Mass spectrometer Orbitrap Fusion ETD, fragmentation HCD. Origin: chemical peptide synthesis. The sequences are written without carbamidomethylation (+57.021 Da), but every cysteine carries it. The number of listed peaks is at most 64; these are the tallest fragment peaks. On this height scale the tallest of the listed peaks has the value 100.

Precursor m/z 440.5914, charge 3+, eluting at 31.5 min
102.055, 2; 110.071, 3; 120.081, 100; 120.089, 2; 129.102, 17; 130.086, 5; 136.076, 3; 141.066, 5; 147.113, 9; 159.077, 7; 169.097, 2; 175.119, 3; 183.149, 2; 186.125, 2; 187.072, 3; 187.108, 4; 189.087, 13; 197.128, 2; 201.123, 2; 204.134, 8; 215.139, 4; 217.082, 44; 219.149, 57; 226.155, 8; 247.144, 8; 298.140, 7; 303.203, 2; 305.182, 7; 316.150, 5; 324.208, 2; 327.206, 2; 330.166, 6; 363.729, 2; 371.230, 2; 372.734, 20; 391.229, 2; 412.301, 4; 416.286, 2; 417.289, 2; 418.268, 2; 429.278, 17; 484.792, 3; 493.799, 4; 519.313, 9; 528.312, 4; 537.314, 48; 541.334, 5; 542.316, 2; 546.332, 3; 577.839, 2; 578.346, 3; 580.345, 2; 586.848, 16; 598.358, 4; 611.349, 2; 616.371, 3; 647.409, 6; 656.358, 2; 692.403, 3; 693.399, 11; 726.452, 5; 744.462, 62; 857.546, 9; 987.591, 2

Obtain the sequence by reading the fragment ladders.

The uncharged mass of the precursor at m/z 440.5914 (3+) is 1318.752 Da.

y ladder (C-terminus first), start = water + proton (19.018):
y1 147.113: +128.095 = K
y2 204.134: +57.021 = G
y3 305.182: +101.048 = T
y4 418.268: +113.086 = L/I
y5 519.313: +101.045 = T
y6 647.409: +128.096 = K
y7 744.462: +97.053 = P
y8 857.546: +113.084 = L/I
Delta (MH+ - last y): 462.21 = unidentified residues

That gives [462.21]LPKTLTGK; these steps do not settle the rest. Read L as L or I.

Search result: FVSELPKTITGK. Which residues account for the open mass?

The gap of 462.21 is FVSE, calculated 462.211.
Calculated mass 1318.750 Da; observed 1318.752 Da.

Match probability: 0.99
Annotation: 120.081 imm F, 744.462 y7, 219.149 a2, 537.314 y10^2, 217.082 internal-SE, 372.734 y7^2, 129.102 y1-18, 429.278 y8^2, 586.848 y11^2, 189.087 internal-SE-28, 857.546 y8, 519.313 y5, 147.113 y1, 247.144 b2, 226.155 internal-PK, 204.134 y2, 298.140 internal-VSE-18, 159.077 internal-TG, 305.182 y3, 330.166 internal-SEL, 647.409 y6, 130.086 y1-17, 726.452 y7-18, 316.150 internal-VSE, 141.066 internal-TG-18, 541.334 internal-PKTIT, 598.358 internal-PKTITG, 215.139 internal-TI, 493.799 y9^2, 187.108 y2-17, 528.312 y10-18^2, 484.792 y9-18^2, 578.346 y11-18^2 isotope, 418.268 y4, 186.125 y2-18, 102.055 imm E, 327.206 internal-PKT, 577.839 y11-18^2, 197.128 internal-TI-18, 201.123 y4-17^2, 363.729 y7-18^2, 324.208 y6^2